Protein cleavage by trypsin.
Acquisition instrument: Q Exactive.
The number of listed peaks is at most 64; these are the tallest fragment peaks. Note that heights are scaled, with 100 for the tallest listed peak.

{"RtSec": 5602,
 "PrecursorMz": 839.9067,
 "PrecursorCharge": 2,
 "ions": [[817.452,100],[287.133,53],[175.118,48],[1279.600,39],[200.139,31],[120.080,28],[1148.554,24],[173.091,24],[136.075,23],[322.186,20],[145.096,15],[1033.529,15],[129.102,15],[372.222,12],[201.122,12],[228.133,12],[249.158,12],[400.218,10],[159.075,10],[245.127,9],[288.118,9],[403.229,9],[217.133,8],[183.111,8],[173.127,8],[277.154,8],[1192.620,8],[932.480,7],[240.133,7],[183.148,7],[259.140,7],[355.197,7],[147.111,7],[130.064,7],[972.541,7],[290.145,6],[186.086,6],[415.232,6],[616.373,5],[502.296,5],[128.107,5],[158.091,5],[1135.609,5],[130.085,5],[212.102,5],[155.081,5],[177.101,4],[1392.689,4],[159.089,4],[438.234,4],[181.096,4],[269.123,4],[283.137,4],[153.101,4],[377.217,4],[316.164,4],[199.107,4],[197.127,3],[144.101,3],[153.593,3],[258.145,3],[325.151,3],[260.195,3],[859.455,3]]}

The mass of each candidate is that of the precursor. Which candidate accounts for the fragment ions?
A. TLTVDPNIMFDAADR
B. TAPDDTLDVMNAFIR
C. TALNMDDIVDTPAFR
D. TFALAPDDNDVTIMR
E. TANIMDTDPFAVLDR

Answer: E
Tally of matched b and y ions: 2 for A, 2 for B, 7 for C, 1 for D and 13 for E.

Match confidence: confident
What each peak is: 817.45 (y7), 287.13 (b3), 175.12 (y1), 1279.60 (y11), 200.14 (int(NI-CO)), 120.08 (immonium F), 1148.55 (y10), 173.09 (b2), 145.10 (a2), 1033.53 (y9), 372.22 (a4), 228.13 (int(NI)), 400.22 (b4), 245.13 (int(PF)), 403.23 (y3), 217.13 (int(PF-CO)), 932.48 (y8), 259.14 (a3), 290.15 (y2), 186.09 (int(AN)), 415.23 (int(PFAV)), 502.30 (y4), 158.09 (y1-NH3), 155.08 (b2-H2O), 1392.69 (y12), 269.12 (b3-H2O), 316.16 (int(PFA))